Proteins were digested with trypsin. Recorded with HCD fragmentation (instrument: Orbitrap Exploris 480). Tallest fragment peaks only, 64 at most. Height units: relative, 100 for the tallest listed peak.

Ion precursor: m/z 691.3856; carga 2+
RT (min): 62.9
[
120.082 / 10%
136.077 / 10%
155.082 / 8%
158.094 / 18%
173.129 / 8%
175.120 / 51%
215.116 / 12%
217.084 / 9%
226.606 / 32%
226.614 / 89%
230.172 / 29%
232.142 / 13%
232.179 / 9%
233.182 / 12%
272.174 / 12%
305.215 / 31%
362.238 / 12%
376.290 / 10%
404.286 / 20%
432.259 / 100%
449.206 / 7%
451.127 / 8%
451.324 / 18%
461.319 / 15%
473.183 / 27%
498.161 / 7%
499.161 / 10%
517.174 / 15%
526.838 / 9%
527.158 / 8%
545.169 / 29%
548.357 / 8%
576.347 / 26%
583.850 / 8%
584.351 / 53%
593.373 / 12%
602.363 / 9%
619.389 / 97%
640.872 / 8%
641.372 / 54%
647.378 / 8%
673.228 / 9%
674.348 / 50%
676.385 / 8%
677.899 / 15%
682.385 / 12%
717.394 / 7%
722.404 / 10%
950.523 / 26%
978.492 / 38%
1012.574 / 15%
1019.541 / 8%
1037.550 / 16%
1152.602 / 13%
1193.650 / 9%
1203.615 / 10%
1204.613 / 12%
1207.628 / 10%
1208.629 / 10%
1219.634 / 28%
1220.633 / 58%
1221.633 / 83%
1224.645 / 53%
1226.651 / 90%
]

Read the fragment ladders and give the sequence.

Given a precursor m/z of 691.3856 and a charge of 2+, the neutral mass equals 1380.757 Da.

y series | from C-terminus | start H2O + H+ (19.018):
y1 175.120: +156.102 = R
y2 232.142: +57.022 = G
y4 432.259: +200.117 = a gap that could be L/I + S, or T + V
y? 717.394: +285.135 = a gap that could be E + R, or V + W
y? 978.492: +261.098 = a gap that could be F + N, or M(+15.99) + N
Final y -> MH+: 403.27 = V with the terminal +304.21

b series, N-terminal end first, starting from the mass of a proton (1.007):
b1 404.286: +403.279 = V with the terminal +304.21
b? 722.404: +318.118 = an unread stretch
b? 950.523: +228.119 = a gap that could be D + L/I, or E + V
b? 1037.550: +87.027 = S
Step from the final b ion to the whole peptide (MH+ - H2O): 326.20 = an unread stretch

From b 722.404, y 717.394 and the neutral mass: 57.03 = G
From b 1037.550, y 232.142 and the neutral mass: 113.08 = L/I

Together the steps give (tmtpro)-V[261.098 Da]G[228.119 Da]SLGR, with each open stretch written as its mass. L is written for L/I.

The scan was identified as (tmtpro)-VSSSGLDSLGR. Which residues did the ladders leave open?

SSS accounts for the 261.098 gap (calc. 261.096).
LD accounts for the 228.119 gap (calc. 228.111).
Its calculated mass is 1380.753 Da, and the precursor gives 1380.757.

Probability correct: 0.99
Peak labels:
| m/z | ion |
|---|---|
| 158.094 | y1-NH3 |
| 175.120 | y1 |
| 215.116 | y2-NH3 |
| 232.142 | y2 |
| 305.215 | tag ion |
| 376.290 | a1 |
| 404.286 | b1 |
| 432.259 | y4 |
| 647.378 | b4-H2O |
| 682.385 | prec-H2O²⁺ |
| 717.394 | y7 |
| 722.404 | b5 |
| 950.523 | b7 |
| 978.492 | y10 |
| 1019.541 | b8-H2O |
| 1037.550 | b8 |